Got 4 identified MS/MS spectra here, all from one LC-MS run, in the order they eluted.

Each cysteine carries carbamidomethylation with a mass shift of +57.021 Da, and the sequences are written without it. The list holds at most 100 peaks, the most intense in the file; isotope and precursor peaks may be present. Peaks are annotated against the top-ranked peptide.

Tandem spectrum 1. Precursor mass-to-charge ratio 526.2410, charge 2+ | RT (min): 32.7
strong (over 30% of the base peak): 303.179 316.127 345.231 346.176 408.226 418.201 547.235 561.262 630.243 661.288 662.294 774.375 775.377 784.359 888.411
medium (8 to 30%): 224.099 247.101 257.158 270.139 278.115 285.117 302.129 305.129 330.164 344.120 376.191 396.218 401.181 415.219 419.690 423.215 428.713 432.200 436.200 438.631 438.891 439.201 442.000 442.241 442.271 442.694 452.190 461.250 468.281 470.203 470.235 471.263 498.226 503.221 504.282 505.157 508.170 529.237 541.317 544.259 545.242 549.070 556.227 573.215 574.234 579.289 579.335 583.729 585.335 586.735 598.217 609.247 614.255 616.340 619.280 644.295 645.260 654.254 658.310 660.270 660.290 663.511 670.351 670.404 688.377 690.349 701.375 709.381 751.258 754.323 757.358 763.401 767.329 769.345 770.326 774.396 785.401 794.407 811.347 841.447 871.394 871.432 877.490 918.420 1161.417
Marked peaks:
| m/z | ion |
|---|---|
| 303.179 | y2 +QR |
| 418.201 | y3 +D |
| 661.288 | y5 +NE |
| 774.375 | y6 +I |
| 888.411 | y7 +N |
| 278.115 | b2 +YN |
| 401.181 | y3-NH3 |
| 529.237 | y4-H2O |
| 757.358 | y6-NH3 |
| 871.394 | y7-NH3 |
| 436.200 | y7-NH3 2+ |
Candidate: YNINEDQR (99%)

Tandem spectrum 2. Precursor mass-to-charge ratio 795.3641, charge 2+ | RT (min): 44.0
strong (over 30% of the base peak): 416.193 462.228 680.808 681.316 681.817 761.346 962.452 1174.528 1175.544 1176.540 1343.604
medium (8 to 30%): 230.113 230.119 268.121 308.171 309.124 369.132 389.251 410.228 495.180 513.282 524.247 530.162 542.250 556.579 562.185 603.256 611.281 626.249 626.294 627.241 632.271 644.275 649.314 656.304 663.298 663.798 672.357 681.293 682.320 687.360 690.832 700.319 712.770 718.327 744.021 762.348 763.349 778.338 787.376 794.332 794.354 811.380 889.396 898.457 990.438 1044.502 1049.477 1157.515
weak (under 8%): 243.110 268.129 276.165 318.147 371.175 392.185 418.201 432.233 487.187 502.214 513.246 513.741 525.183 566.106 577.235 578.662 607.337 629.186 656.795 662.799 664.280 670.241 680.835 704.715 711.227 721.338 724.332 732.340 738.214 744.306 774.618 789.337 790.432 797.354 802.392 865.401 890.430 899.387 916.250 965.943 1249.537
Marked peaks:
| m/z | ion |
|---|---|
| 276.165 | y2 +TR |
| 462.228 | y4 +GE |
| 664.280 | y6 +SD |
| 761.346 | y7 +P |
| 889.396 | y8 +Q |
| 990.438 | y9 +T |
| 1174.528 | y11 +PS |
| 680.808 | y12 2+ +W |
| 230.113 | b2 +TQ |
| 416.193 | b3 +W |
| 513.246 | b4 +P |
| 744.306 | y7-NH3 |
| 1157.515 | y11-NH3 |
| 1343.604 | y12-NH3 |
| 811.380 | b7-H2O |
| 681.316 | y12 2+ M+1 |
| 681.817 | y12 2+ M+2 |
| 682.320 | y12 2+ M+3 |
| 762.348 | y7 M+1 |
Candidate: TQWPSTQPSDGETR (99%)

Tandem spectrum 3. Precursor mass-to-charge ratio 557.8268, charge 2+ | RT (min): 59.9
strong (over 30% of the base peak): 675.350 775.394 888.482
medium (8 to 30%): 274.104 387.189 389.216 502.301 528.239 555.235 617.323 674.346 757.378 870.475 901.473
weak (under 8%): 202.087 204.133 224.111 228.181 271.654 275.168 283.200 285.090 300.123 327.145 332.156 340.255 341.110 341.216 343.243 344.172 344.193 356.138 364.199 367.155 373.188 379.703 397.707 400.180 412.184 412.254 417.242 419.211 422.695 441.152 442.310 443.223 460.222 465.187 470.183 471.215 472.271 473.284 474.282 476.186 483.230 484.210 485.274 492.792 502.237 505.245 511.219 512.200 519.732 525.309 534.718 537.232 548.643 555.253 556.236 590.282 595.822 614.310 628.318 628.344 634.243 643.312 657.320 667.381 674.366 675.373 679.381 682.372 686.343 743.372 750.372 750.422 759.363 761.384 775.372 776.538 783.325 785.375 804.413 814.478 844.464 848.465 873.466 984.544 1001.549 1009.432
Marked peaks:
| m/z | ion |
|---|---|
| 204.133 | y2 +GK |
| 275.168 | y3 +A |
| 389.216 | y4 +N |
| 502.301 | y5 +L |
| 617.323 | y6 +D |
| 674.346 | y7 +G |
| 775.394 | y8 +T |
| 888.482 | y9 +I |
| 1001.549 | y10 +L |
| 340.255 | b3 +ILI |
| 485.274 | y5-NH3 |
| 657.320 | y7-NH3 |
| 757.378 | y8-H2O |
| 870.475 | y9-H2O |
| 984.544 | y10-NH3 |
| 274.104 | int. TGD |
| 387.189 | int. ITGD |
| 400.180 | int. GDLN |
Candidate: ILITGDLNAGK (99%)

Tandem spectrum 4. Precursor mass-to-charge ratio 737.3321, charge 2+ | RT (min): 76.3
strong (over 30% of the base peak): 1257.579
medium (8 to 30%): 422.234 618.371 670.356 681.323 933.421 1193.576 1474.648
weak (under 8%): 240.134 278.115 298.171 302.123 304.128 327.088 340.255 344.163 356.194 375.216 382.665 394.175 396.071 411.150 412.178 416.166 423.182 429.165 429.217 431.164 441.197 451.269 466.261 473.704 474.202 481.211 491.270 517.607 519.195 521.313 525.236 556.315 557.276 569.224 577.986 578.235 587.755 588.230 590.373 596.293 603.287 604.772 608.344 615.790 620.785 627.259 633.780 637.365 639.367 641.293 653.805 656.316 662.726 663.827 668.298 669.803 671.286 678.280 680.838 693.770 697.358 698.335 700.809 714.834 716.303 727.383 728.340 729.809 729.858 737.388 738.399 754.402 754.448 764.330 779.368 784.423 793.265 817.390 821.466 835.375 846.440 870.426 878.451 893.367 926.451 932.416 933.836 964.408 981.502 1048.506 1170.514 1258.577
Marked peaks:
| m/z | ion |
|---|---|
| 466.261 | y4 |
| 670.356 | y6 +GF |
| 817.390 | y7 +M[Oxidation] |
| 932.416 | y8 +D |
| 1257.579 | y11 +PDL |
| 429.165 | b4 |
| 981.502 | y9-CH4SO |
| 1193.576 | y11-CH4SO |
| 620.785 | y11-NH3 2+ |
| 411.150 | b4-H2O |
| 441.197 | int. PDLD |
| 588.230 | int. PDLDM[Oxidation] |
| 1258.577 | y11 M+1 |
Candidate: DTPDLDM[Oxidation]GFTAFK (99%)

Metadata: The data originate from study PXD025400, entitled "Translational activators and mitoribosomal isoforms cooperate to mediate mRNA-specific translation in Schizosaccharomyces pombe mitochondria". Source species: Schizosaccharomyces pombe 927. The study identifies translational activators (Cbp7, Cbp8) and partners controlling Cytb and Cox1 synthesis in fission yeast mitochondria. cMyc-tagged Cbp7, Mrh5 and Ppr4 were immunoprecipitated from mitochondrial extracts, with an untagged wild type as control, and co-purifying proteins were identified by LC-MS/MS. Sample details: material: mitochondria; extract: anti-cMyc immunoprecipitate. For digestion, trypsin was used. The experiment used timsTOF Pro as its mass spectrometer.